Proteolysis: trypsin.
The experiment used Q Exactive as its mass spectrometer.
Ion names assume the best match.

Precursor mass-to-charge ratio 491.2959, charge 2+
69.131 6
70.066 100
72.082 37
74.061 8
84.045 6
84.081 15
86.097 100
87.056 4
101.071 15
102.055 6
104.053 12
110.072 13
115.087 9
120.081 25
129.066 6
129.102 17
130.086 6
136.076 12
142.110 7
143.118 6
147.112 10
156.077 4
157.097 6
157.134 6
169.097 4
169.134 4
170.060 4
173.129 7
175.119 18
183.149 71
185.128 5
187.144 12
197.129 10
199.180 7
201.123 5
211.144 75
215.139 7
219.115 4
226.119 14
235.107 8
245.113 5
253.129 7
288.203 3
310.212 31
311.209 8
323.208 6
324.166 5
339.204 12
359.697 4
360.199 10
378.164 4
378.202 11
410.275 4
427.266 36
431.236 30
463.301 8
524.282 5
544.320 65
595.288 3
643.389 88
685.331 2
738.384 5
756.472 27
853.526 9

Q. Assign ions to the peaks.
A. 70.066 (imm P), 72.082 (imm V), 86.097 (imm L/I), 87.056 (imm N), 101.071 (a2), 129.066 (b2), 157.134 (internal-LA-28), 169.097 (internal-AP), 175.119 (y1), 183.149 (internal-PL-28), 185.128 (internal-LA), 211.144 (internal-PL), 226.119 (b3), 310.212 (internal-PLV), 311.209 (a4), 339.204 (b4), 360.199 (y3), 427.266 (y8^2), 431.236 (y4), 544.320 (y5), 643.389 (y6), 756.472 (y7), 853.526 (y8)

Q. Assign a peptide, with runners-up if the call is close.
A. GAPLVLANAR, probability 99%

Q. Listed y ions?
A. y1, y3, y4, y5, y6, y7 and y8.

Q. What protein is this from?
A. 3-deoxy-D-manno-octulosonic acid transferase (EHO51_05315, A0A3G8M4G8, Methylocystis rosea), residues 145 to 154 (other genes whose proteins hold it: 1).

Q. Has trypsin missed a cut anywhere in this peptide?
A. No site was missed.

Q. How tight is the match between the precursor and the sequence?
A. +0.5 ppm, based on a calculated m/z of 491.2956.